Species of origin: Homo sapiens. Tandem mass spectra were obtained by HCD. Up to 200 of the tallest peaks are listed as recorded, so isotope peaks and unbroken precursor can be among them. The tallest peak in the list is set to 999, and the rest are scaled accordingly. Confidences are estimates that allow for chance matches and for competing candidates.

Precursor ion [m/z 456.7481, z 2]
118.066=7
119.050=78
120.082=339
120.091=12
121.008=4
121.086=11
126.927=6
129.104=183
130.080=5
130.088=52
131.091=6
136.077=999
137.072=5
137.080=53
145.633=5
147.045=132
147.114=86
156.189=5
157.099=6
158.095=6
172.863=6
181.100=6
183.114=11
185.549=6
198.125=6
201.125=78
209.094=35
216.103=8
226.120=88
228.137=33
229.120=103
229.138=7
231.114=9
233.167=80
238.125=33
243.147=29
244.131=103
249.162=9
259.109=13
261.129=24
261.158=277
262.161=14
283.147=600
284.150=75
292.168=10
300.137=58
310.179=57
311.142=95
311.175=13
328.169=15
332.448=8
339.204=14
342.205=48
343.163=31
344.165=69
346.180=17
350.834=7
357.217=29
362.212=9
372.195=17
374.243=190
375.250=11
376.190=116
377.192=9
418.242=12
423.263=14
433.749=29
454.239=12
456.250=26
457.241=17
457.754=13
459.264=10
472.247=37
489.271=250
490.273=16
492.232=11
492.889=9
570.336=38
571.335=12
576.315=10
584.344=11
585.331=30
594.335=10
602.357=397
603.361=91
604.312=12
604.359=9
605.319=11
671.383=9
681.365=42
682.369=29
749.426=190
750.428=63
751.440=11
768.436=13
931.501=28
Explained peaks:
m/z 136.077: Imm-Y
m/z 283.147: a2
m/z 602.357: y5
m/z 120.082: Imm-F
m/z 261.158: y2
m/z 489.271: y4
m/z 374.243: y3
m/z 749.426: y6
m/z 129.104: y1-H2O
m/z 376.190: int FID
m/z 229.120: int ID
m/z 244.131: y2-NH3
m/z 311.142: b2
m/z 603.361: y5 M+1
m/z 147.114: y1
m/z 201.125: int ID-CO
m/z 284.150: a2 M+1
m/z 750.428: y6 M+1
m/z 137.080: Imm-Y M+1
m/z 130.088: y1-NH3
m/z 342.205: int IDL
m/z 472.247: y4-NH3
m/z 228.137: int LN
m/z 343.163: int DLN
m/z 585.331: y5-NH3
m/z 357.217: y3-NH3
m/z 243.147: y2-H2O
m/z 456.250: int IDLN
m/z 490.273: y4 M+1
m/z 262.161: y2 M+1
m/z 584.344: y5-H2O
m/z 375.250: y3 M+1
m/z 121.086: Imm-F M+1
m/z 377.192: int FID M+1
m/z 229.138: int LN M+1
m/z 131.091: y1-NH3 M+1
Possible identities: {"YFIDLNK": 0.99}
Modifications: none | Calculated monoisotopic mass: 911.4753 Da | Precursor error: +7.0 ppm | Intensity explained: 79% | Cleavages seen: 6 of 6 | Neutral mass: 911.482 Da | Order not shown by the fragments: none